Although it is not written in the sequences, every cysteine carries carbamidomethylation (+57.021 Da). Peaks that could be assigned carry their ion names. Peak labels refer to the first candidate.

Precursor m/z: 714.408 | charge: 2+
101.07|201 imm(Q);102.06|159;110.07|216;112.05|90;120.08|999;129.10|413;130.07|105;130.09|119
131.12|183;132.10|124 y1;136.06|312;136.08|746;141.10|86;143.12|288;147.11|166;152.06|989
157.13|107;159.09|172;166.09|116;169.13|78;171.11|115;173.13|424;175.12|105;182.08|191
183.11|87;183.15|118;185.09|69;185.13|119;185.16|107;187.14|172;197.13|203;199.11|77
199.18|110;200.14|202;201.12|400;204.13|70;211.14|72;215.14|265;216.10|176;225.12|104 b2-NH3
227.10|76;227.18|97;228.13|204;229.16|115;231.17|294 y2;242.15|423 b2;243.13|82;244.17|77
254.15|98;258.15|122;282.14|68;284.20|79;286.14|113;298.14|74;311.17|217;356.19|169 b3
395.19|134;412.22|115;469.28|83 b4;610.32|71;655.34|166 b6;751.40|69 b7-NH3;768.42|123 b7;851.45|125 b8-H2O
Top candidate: LQNLDALTNLTVL - 90%
PTMs: none | Monoisotopic mass: 1426.8031 Da | Explained intensity: 16% | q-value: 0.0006 | Measured neutral mass: 1426.801 Da

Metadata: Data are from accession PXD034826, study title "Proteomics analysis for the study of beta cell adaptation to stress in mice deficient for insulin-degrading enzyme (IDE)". The material is from Mus musculus. The protease used was trypsin. The mass spectrometer was timsTOF. Multiply charged fragments may be listed at their singly charged m/z, since the data were charge-deconvoluted.